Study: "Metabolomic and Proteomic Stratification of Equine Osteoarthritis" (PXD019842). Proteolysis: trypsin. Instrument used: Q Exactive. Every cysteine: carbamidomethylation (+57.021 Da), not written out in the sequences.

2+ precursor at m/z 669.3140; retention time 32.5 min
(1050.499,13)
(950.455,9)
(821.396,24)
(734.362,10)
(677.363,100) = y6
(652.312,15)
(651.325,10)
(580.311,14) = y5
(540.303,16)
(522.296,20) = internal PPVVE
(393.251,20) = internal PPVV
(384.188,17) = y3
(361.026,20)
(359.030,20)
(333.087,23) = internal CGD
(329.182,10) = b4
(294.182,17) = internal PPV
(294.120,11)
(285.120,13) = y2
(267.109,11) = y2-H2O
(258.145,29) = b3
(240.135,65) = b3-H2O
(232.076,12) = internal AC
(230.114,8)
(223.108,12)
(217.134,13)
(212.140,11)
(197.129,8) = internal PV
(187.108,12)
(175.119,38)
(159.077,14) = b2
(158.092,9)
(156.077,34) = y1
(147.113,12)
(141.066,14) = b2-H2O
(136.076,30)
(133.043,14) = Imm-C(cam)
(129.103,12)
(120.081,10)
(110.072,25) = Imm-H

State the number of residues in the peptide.
Number of residues: 13.

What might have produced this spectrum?
GTVACGDPPVVEH
Chance of being right: 99%
Could also be: none found